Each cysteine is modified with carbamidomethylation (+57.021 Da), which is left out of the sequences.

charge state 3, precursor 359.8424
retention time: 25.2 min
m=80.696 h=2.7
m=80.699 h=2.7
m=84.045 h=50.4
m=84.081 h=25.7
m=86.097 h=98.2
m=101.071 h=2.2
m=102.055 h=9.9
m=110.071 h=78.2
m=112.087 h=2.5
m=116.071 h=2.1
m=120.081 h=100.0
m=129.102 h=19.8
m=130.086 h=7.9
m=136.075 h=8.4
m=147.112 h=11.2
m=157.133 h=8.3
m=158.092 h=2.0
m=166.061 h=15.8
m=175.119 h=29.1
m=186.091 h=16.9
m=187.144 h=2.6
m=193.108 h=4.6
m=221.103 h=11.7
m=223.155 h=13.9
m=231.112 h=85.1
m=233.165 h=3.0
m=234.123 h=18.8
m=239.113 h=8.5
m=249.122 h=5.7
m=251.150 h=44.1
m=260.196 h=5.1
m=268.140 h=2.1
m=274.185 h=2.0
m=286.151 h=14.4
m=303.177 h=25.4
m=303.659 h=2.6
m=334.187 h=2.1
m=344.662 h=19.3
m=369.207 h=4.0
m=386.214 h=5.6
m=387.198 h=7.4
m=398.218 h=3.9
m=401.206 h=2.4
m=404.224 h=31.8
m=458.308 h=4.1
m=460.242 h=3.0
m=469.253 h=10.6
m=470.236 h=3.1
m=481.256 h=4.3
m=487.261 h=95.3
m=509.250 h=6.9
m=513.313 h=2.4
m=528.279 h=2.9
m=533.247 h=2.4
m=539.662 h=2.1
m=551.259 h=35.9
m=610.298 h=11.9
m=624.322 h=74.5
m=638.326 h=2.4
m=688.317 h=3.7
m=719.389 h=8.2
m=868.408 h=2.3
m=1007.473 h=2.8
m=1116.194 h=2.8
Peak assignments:
175.12 y1 +R
303.18 y2 +Q
404.22 y3 +T
551.26 y4 +M(ox)
688.32 y5 +H
344.66 y5^2
401.21 y6^2 +L
158.09 y1-NH3
286.15 y2-NH3
386.21 y3-H2O
387.20 y3-NH3
487.26 y4-CH4SO
533.25 y4-H2O
624.32 y5-CH4SO
369.21 y6-CH4SO^2
509.25 b4-H2O
610.30 b5-CH4SO
102.06 a1
249.12 a2
223.16 int(LH-CO)
251.15 int(LH)
398.22 int(FLH)
84.05 imm E-H2O
86.10 imm L/I
101.07 imm Q
110.07 imm H
112.09 imm R-NH3
120.08 imm F
Top hit: EFLHM(ox)TQR, probability 99%
Molecular formula: C46H72N14O14S
Monoisotopic mass: 1076.5073 Da
Error: -1.8 ppm
Explained intensity: 71%
Backbone bonds with an ion: 6 of 7
Protein match: Large ribosomal subunit protein eL38 (A0A5K4FC25)
Protein's organism: Schistosoma mansoni
Neutral mass: 1076.505 Da

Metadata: organism=Schistosoma mansoni. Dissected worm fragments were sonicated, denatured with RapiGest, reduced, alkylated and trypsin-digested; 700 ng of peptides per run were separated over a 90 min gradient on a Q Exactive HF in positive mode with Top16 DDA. Conditions of this sample: material: esophageal fragment of adult worm; time: adult, 45 days after mouse infection. Digested with trypsin. Mass spectrometer: Q Exactive HF.